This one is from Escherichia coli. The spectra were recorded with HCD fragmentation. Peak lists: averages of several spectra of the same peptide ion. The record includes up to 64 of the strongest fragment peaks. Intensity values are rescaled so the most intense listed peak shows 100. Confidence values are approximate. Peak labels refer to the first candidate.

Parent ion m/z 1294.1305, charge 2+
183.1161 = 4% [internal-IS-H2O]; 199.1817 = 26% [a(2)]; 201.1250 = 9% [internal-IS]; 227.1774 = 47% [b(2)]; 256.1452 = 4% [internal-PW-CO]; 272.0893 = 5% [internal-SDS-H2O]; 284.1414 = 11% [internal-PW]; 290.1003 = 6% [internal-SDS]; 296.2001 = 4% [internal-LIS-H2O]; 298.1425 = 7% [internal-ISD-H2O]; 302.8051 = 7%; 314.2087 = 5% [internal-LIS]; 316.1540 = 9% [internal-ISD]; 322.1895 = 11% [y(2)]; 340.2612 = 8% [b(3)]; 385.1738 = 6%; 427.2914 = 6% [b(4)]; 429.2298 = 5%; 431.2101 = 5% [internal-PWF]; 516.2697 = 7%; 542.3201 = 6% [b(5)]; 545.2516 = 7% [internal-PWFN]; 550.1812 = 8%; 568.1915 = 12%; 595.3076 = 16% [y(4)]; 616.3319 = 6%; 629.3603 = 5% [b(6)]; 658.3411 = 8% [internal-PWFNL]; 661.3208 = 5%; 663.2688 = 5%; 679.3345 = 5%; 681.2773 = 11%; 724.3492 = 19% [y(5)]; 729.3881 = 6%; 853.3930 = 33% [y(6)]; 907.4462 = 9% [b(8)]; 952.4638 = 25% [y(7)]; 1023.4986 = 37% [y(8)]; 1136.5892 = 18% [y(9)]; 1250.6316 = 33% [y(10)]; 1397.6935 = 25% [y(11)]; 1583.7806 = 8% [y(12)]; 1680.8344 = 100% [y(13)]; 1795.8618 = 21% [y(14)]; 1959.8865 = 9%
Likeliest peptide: LLISDSYDPWFNLAVEEC(+57.02)IFR [0.99]
Mods: carbamidomethylation on C18
Chemical formula: C120H175N27O35S
Cleavages seen: 17 of 20
Organism: Escherichia coli
Residues whose order the peaks leave open: C18-I19, F20-R21